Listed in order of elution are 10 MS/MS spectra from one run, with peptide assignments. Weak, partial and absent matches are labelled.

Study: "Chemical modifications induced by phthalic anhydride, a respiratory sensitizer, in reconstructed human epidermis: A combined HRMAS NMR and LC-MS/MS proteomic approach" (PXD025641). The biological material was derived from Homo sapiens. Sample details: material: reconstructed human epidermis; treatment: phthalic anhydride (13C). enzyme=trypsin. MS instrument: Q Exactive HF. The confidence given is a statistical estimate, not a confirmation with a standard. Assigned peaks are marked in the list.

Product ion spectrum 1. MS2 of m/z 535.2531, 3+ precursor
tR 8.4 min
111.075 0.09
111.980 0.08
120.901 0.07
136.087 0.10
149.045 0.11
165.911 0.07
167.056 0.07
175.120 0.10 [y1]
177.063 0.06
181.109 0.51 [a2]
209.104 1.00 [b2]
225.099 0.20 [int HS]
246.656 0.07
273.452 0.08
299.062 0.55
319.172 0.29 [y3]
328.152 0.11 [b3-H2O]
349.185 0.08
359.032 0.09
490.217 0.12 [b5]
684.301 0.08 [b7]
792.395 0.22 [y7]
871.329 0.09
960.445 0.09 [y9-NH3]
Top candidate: HAHSGHGQSTQ(+0.98)RGSR
Reliability: 45%
Other possibilities: HAHSGHGQ(+0.98)STQRGSR [5%]

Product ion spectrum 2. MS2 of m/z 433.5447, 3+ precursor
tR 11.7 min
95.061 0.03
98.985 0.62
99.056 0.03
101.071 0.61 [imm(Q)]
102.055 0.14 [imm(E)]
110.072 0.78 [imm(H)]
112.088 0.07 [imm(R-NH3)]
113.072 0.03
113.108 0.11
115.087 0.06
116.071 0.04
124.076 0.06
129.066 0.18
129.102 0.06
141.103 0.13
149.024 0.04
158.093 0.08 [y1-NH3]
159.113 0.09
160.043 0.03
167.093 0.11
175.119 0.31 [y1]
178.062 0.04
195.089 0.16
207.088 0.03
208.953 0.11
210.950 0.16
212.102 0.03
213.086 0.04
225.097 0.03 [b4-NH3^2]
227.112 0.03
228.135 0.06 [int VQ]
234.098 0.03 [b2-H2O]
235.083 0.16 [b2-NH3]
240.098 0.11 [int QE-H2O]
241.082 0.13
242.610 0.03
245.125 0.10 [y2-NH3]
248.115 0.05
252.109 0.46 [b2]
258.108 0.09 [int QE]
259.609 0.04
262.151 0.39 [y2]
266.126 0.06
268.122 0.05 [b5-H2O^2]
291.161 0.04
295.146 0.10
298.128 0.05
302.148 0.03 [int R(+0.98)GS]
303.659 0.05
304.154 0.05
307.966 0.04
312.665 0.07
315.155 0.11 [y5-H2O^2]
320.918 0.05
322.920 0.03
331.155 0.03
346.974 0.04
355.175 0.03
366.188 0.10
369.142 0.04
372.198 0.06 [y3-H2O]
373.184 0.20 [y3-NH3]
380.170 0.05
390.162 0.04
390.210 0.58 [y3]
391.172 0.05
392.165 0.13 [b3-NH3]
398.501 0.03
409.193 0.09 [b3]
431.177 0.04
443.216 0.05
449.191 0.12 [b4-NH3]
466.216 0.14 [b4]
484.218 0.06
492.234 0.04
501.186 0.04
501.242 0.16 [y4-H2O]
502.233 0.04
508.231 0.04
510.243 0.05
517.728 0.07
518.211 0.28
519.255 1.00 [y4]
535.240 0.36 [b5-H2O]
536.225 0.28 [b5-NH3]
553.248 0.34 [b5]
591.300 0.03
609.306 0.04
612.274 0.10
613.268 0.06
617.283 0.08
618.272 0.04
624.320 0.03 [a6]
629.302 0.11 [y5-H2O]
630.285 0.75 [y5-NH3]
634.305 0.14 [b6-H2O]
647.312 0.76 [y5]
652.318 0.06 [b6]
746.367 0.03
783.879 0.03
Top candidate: NHR(+0.98)GSVQEQSR
Reliability: 90%
Precursor error: -0.0 ppm
Intensity explained: 66%
Protein: Filaggrin (FLG, P20930)

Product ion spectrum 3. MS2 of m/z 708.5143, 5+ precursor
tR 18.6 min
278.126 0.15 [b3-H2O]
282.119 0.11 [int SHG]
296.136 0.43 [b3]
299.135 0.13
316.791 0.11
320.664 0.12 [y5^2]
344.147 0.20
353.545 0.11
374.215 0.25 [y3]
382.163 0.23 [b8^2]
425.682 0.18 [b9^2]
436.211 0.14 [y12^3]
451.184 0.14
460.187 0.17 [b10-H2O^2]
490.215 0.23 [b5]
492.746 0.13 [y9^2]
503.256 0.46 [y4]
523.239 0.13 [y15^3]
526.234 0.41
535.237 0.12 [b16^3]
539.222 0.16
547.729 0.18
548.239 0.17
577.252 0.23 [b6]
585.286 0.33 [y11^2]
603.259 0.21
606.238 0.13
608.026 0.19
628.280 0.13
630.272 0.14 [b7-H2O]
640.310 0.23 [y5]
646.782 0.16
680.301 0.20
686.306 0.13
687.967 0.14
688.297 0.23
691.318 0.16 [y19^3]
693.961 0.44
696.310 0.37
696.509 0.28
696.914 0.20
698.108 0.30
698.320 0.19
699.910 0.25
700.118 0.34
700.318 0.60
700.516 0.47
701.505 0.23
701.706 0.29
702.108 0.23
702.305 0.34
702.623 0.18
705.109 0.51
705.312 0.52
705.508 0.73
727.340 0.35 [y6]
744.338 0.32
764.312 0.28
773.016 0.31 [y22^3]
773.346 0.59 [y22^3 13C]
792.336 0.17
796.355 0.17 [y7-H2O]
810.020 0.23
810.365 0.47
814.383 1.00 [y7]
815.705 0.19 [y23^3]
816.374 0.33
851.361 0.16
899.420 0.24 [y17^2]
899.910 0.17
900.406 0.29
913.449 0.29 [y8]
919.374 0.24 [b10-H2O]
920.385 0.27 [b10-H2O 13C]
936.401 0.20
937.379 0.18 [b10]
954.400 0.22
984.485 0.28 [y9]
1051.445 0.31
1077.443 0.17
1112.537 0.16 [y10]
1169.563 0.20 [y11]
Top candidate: ASHGHSADSSRQSGTHHTESSSHGQAVSSHEQAR picked at isotope +1
Reliability: 50%
Other possibilities: ASHGHSADSSRQ(+0.98)SGTHHTESSSHGQAVSSHEQAR [45%]
The 1 Da shift has two readings: isotope or deamidation.
Protein: Filaggrin (FLG, P20930)

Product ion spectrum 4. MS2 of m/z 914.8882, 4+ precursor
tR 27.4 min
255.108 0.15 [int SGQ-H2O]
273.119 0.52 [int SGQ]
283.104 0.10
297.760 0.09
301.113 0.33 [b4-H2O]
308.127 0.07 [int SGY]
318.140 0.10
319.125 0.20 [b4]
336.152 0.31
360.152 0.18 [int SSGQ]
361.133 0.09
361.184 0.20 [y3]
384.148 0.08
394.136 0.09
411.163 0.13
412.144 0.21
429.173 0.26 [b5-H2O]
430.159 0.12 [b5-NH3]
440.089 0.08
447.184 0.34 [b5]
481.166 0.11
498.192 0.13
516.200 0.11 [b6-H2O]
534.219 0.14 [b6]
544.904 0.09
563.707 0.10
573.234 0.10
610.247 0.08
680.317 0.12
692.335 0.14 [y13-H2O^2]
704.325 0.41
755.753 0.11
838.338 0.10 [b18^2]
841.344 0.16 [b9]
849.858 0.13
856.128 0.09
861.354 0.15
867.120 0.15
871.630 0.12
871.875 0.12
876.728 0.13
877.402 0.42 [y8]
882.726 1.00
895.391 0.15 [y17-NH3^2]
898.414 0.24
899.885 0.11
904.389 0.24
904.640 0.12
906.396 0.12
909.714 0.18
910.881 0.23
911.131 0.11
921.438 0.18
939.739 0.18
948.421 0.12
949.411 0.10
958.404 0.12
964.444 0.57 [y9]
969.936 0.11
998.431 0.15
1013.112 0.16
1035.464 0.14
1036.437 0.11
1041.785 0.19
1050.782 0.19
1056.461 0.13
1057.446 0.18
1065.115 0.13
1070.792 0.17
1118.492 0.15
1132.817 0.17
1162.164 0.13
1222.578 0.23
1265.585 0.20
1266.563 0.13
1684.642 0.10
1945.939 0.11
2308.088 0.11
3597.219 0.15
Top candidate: SSSGQSSGYSQHGSGSGHSSGYGQHGSRSGQ(+0.98)SSRGER picked at isotope +1
Reliability: 35%
Other possibilities: SSSGQSSGYSQHGSGSGHSSGYGQHGSRSGQSSRGER picked at isotope +2 [10%]; SSSGQSSGYSQHGSGSGHSSGYGQ(+0.98)HGSRSGQSSRGER picked at isotope +1 [10%]
The 1 Da shift has two readings: isotope or deamidation.

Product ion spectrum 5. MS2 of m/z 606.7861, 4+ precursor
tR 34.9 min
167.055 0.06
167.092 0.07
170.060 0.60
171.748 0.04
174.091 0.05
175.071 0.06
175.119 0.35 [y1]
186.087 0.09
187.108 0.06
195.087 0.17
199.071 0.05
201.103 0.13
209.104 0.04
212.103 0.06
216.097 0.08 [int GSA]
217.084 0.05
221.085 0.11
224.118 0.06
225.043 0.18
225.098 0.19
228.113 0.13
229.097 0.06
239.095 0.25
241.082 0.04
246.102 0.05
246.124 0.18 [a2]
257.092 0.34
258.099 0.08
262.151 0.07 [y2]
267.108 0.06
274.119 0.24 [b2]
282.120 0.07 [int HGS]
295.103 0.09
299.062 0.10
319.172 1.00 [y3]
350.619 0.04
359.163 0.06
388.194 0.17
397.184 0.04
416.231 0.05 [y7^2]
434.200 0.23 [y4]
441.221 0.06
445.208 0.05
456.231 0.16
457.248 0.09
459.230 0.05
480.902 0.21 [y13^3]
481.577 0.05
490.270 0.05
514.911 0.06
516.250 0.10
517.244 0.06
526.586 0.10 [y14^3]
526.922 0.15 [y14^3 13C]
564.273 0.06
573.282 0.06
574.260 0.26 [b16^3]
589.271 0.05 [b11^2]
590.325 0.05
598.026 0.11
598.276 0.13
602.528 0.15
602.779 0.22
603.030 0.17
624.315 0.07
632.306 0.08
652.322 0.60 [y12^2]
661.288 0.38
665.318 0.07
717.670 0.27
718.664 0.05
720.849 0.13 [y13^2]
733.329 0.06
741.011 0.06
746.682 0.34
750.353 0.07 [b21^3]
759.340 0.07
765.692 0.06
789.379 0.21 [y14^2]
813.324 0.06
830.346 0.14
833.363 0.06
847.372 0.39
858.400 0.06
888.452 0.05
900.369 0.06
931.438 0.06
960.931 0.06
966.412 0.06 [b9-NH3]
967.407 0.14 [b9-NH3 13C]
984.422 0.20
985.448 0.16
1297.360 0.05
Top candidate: WSGSASRNHHGSAQEQLRDGSR picked at isotope +1
Reliability: 50%
Other possibilities: WSGSASRN(+0.98)HHGSAQEQLRDGSR [30%]; WSGSASR(+0.98)NHHGSAQEQLRDGSR [5%]
Protein: Filaggrin (FLG, P20930)

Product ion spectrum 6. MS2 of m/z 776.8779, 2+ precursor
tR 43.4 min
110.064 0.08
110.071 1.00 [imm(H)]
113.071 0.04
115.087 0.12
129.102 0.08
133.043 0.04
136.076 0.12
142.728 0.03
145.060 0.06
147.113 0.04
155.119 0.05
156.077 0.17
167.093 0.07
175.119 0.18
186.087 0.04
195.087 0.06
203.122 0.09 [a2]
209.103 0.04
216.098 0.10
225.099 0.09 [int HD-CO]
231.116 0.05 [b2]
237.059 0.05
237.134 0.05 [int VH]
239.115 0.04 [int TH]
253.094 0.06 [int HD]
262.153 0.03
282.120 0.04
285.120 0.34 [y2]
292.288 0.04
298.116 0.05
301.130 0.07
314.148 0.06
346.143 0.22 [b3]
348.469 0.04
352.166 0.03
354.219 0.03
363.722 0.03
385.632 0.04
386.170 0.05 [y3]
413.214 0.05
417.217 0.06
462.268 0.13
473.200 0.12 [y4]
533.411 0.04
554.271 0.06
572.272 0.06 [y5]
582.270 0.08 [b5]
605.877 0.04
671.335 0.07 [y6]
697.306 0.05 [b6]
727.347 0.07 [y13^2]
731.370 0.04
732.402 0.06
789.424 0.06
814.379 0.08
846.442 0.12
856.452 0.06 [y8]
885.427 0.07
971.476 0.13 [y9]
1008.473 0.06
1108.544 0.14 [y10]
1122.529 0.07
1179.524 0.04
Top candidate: VMDVHDGKVVSTHE
Reliability: 99%
Precursor error: +3.9 ppm
Intensity explained: 50%
Protein: Keratin, type I cytoskeletal 14 (KRT14, P02533)

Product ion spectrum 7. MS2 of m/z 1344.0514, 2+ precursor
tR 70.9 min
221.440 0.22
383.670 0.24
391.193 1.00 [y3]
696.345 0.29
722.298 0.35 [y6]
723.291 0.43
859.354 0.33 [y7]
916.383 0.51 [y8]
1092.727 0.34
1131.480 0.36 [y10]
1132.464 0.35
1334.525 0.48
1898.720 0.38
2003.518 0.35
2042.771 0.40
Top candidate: TSR(+0.98)NWGSSFSQDSDSQGHSEDSER
Reliability: 45%
Other possibilities: TSRNWGSSFSQDSDSQ(+0.98)GHSEDSER [5%]
The fragments leave the site open.

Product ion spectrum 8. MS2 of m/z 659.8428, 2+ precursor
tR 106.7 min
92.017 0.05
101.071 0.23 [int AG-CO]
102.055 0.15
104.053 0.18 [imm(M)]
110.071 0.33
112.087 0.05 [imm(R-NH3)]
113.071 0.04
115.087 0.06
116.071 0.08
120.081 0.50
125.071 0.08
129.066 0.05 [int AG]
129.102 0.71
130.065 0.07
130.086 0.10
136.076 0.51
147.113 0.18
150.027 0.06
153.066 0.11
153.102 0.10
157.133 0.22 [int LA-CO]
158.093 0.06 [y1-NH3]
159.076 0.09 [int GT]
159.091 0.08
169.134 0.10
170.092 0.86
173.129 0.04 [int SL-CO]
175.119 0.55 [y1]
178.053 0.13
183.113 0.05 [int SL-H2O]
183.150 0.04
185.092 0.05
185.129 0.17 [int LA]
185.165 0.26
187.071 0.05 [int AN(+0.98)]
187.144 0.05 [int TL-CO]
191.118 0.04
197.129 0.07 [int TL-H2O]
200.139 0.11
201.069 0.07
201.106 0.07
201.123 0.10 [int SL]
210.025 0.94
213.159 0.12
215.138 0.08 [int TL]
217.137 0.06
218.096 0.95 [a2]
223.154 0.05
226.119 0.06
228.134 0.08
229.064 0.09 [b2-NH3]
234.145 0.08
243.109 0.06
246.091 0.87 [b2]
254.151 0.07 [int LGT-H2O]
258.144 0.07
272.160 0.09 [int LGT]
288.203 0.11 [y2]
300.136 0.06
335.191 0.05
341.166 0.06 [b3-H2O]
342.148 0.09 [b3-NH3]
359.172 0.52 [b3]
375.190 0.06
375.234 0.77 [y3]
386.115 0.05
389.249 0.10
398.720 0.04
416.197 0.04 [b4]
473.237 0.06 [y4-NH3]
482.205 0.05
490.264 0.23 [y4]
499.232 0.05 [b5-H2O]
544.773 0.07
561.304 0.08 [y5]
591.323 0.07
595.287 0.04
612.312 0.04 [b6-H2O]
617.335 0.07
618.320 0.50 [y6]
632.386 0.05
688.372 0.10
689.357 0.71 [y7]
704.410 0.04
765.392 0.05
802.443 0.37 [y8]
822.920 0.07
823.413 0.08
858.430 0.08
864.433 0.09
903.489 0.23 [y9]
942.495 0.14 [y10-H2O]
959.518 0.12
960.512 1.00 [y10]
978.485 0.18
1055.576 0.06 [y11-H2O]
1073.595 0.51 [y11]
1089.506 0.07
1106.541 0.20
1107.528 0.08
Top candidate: NMLGTLAGAN(+0.98)SLR
Reliability: 99%
Precursor error: -0.0 ppm
Intensity explained: 54%
Protein: Plakophilin-1 (PKP1, Q13835)

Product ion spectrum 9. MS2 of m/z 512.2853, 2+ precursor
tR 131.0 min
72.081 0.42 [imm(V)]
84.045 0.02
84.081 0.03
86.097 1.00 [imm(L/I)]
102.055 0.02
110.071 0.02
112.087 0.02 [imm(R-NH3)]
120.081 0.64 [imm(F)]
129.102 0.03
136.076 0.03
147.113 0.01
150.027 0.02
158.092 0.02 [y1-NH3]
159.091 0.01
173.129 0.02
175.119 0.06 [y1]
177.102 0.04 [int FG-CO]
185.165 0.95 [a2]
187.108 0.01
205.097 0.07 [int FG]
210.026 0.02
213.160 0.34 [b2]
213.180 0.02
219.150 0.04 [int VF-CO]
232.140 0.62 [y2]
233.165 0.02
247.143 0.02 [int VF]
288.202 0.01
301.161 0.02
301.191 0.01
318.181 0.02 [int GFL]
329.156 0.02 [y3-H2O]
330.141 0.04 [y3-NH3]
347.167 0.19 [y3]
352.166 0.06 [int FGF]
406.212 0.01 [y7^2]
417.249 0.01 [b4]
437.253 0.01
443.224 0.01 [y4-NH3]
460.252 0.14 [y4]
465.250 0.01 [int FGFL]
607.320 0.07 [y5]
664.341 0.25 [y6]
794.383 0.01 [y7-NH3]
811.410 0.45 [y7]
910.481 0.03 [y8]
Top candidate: LVFGFLN(+0.98)GR
Reliability: 99%
Precursor error: +1.1 ppm
Intensity explained: 95%
Protein: Purine nucleoside phosphorylase (PNP, P00491)

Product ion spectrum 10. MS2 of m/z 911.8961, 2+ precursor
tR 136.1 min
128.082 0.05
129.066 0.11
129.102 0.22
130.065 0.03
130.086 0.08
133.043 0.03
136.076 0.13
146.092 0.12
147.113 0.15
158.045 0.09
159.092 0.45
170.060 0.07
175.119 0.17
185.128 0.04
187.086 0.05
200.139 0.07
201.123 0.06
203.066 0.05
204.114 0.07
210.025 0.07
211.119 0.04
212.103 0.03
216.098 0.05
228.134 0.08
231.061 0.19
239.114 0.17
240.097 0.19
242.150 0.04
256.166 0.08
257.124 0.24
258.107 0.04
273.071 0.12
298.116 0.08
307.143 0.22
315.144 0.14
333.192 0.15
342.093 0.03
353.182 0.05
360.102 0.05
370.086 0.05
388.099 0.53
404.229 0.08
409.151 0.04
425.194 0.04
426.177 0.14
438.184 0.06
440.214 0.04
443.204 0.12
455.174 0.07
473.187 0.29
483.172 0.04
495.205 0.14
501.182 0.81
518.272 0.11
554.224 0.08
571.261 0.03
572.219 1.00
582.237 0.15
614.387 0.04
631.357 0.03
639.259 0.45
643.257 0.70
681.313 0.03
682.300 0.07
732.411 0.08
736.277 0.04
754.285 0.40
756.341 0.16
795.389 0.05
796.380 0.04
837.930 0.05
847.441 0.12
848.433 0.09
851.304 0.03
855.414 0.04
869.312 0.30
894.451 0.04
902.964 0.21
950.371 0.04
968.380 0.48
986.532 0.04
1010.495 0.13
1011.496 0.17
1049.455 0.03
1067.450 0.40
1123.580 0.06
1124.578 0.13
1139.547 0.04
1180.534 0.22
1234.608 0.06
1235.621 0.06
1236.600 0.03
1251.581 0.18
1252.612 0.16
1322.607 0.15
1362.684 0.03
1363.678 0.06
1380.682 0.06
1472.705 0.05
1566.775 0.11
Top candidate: no reliable match